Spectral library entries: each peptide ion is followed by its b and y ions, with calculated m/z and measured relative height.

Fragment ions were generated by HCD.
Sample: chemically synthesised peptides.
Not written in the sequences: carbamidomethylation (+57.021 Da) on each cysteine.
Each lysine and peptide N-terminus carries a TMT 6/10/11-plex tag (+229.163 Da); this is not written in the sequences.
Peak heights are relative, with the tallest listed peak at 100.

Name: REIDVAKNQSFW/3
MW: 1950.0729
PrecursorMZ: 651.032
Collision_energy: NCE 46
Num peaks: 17
193.639 9 b(1)^2
205.097 31 y(1)
258.161 20 b(2)^2
314.703 10 b(3)^2
352.166 5 y(2)
372.216 100 b(4)^2
386.271 17 b(1)
421.750 6 b(5)^2
457.269 9 b(6)^2
515.314 11 b(2)
628.398 10 b(3)
635.898 18 b(7)^2
692.919 24 b(8)^2
743.425 86 b(4)
756.949 13 b(9)^2
842.493 13 b(5)
913.530 20 b(6)

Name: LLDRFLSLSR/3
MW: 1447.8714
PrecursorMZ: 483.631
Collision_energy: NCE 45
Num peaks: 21
175.119 100 y(1)
262.151 22 y(2)
343.254 75 b(1)
364.237 32 b(4)^2
375.235 16 y(3)
437.771 8 b(5)^2
439.764 21 y(7)^2
456.338 38 b(2)
462.267 66 y(4)
494.313 7 b(6)^2
497.277 3 y(8)^2
537.829 11 b(7)^2
553.819 5 y(9)^2
571.365 66 b(3)
575.351 39 y(5)
594.371 1 b(8)^2
637.887 4 b(9)^2
722.420 31 y(6)
874.535 3 b(5)
987.619 1 b(6)
1074.651 3 b(7)

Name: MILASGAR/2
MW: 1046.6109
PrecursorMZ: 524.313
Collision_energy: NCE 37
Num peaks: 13
175.119 100 y(1)
303.178 8 y(3)
361.211 76 b(1)
390.210 11 y(4)
461.247 19 y(5)
474.295 65 b(2)
574.331 42 y(6)
587.379 64 b(3)
658.416 60 b(4)
687.415 54 y(7)
745.448 28 b(5)
802.469 44 b(6)
873.507 34 b(7)

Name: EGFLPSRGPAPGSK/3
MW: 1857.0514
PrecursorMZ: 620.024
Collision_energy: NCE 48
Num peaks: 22
309.195 18 y(4)^2
359.213 42 b(1)
376.276 26 y(1)
416.234 56 b(2)
463.308 13 y(2)
499.801 1 y(8)^2
508.790 4 b(7)^2
520.329 31 y(3)
537.301 2 b(8)^2
563.303 100 b(3)
591.843 4 y(10)^2
617.382 66 y(4)
621.346 1 b(10)^2
648.385 23 y(11)^2
676.387 54 b(4)
688.419 8 y(5)
750.430 2 y(13)^2
773.440 1 b(5)
785.472 4 y(6)
842.493 8 y(7)
860.472 4 b(6)
1182.679 1 y(10)

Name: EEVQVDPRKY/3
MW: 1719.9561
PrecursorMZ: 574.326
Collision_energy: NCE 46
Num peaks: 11
182.081 1 y(1)
348.224 4 y(3)^2
359.213 30 b(1)
396.750 100 y(4)^2
488.255 75 b(2)
539.339 31 y(2)
587.324 29 b(3)
715.382 25 b(4)
792.493 4 y(4)
814.451 4 b(5)
929.478 10 b(6)

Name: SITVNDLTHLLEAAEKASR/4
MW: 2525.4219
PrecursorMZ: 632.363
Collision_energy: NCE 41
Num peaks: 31
175.119 21 y(1)
262.151 5 y(2)
317.202 15 b(1)
333.188 5 y(3)
345.727 10 y(4)^2
430.286 28 b(2)
439.596 4 y(10)^3
445.766 5 y(6)^2
481.285 27 y(7)^2
485.282 17 y(11)^3
531.334 61 b(3)
545.806 29 y(8)^2
602.348 92 y(9)^2
605.835 13 b(9)^2
630.402 46 b(4)
658.890 86 y(10)^2
662.377 5 b(10)^2
690.446 4 y(4)
727.420 42 y(11)^2
744.445 18 b(5)
777.944 19 y(12)^2
819.489 4 y(5)
834.486 5 y(13)^2
859.472 100 b(6)
890.526 7 y(6)
961.563 10 y(7)
972.556 18 b(7)
1073.604 22 b(8)
1090.605 9 y(8)
1203.689 13 y(9)
1316.774 7 y(10)

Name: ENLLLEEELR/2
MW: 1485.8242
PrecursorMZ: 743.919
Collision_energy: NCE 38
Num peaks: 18
175.119 66 y(1)
288.203 100 y(2)
359.213 36 b(1)
417.246 17 y(3)
473.256 39 b(2)
546.288 31 y(4)
586.340 49 b(3)
675.331 8 y(5)
699.424 73 b(4)
788.415 16 y(6)
812.508 38 b(5)
901.499 21 y(7)
941.551 48 b(6)
1014.583 15 y(8)
1070.593 26 b(7)
1128.626 29 y(9)
1199.636 28 b(8)
1312.720 10 b(9)

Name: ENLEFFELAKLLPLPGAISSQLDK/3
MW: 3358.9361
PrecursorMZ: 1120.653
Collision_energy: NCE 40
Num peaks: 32
359.213 16 b(1)
376.276 55 y(1)
473.256 21 b(2)
491.303 14 y(2)
586.340 15 b(3)
604.387 13 y(3)
622.856 5 y(10)^2
715.382 38 b(4)
732.445 7 y(4)
819.477 14 y(5)
840.474 100 b(10)^2
862.451 25 b(5)
897.016 55 b(11)^2
906.509 28 y(6)
953.558 36 b(12)^2
1002.085 2 b(13)^2
1009.519 13 b(6)
1019.593 9 y(7)
1058.627 5 b(14)^2
1090.631 6 y(8)
1135.664 1 b(16)^2
1138.562 30 b(7)
1147.652 6 y(9)
1244.705 54 y(10)
1251.646 19 b(8)
1322.683 19 b(9)
1357.789 5 y(11)
1454.842 22 y(12)
1567.926 3 y(13)
1679.941 4 b(10)
1793.025 2 b(11)
1906.109 1 b(12)

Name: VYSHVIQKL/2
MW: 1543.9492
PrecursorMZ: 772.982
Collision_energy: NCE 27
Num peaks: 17
329.239 65 b(1)
483.819 4 y(6)^2
489.360 24 y(2)
492.302 33 b(2)
527.335 3 y(7)^2
579.334 29 b(3)
608.866 17 y(8)^2
617.418 33 y(3)
707.435 100 b(8)^2
730.502 56 y(4)
815.461 44 b(5)
829.571 27 y(5)
928.545 21 b(6)
966.630 17 y(6)
1053.662 22 y(7)
1056.604 7 b(7)
1216.725 33 y(8)

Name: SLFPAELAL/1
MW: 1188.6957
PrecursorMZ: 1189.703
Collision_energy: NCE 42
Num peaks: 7
203.139 1 y(2)
317.202 100 b(1)
430.286 65 b(2)
577.355 30 b(3)
674.407 2 b(4)
745.445 5 b(5)
874.487 3 b(6)

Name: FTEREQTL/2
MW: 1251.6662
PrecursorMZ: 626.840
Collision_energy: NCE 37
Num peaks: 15
132.102 47 y(1)
233.150 80 y(2)
361.208 7 y(3)
377.239 73 b(1)
382.219 80 b(4)^2
438.725 20 y(7)^2
446.740 67 b(5)^2
478.286 53 b(2)
510.769 60 b(6)^2
561.293 53 b(7)^2
607.329 100 b(3)
646.352 47 y(5)
775.394 13 y(6)
876.442 80 y(7)
892.473 13 b(5)